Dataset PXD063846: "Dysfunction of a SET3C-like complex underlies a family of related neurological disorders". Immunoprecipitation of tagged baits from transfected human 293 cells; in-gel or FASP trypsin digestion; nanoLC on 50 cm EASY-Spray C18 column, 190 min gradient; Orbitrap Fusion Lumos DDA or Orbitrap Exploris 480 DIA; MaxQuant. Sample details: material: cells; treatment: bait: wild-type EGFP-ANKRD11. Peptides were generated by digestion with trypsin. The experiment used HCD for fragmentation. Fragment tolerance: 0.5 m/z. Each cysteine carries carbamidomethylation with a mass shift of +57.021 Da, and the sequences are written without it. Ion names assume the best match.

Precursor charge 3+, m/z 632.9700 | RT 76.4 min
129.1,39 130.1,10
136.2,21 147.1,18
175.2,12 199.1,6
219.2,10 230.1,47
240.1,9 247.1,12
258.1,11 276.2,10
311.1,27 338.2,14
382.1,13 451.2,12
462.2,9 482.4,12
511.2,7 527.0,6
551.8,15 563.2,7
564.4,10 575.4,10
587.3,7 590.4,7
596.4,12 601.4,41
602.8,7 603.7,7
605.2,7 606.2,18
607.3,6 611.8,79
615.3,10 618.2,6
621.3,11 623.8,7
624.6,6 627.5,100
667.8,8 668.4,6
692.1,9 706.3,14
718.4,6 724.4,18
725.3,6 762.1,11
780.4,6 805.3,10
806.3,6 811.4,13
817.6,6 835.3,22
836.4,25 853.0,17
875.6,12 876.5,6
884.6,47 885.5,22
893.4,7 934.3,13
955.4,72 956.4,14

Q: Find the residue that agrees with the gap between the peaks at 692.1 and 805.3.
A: A difference of 113.2 is observed; it matches leucine or isoleucine (L/I), residue mass 113.1.

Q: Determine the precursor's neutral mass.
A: Mass (neutral) 1895.888 Da, computed as (m/z − 1.00728) × 3.

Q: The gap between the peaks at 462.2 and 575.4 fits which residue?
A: The distance between the peaks is 113.2, which fits the residue mass of leucine or isoleucine (L/I), 113.1.

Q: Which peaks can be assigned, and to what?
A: 147.1 is y1 +K, 276.2 is y2 +E, 462.2 is y4 +SV, 575.4 is y5 +L, 706.3 is y6 +M, 835.3 is y7 +E, 482.4 is y8++ +K, 667.8 is y11++ +ELE, 884.6 is y15++, 590.4 is y15+++, 563.2 is b5, 692.1 is b6 +E, 805.3 is b7 +L, 934.3 is b8 +E, 596.4 is b10++ +KE, 718.4 is b12++ +ML, 762.1 is b13++ +S, 811.4 is b14++ +V, 129.1 is y1-H2O, 258.1 is y2-H2O, 587.3 is b10-H2O++, 806.3 is b7 M+1

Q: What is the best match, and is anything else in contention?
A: KGDM[+15.9949]DELEKEMLSVEK [secure]

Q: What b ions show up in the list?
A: b5, b6, b7, b8, b10, b12, b13 and b14.

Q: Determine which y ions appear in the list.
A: y1, y2, y4, y5, y6, y7, y8, y11 and y15.

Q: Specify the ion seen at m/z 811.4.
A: m/z 811.4 represents b14++, namely the first 14 residues (KGDMDELEKEMLSV), charge 2+.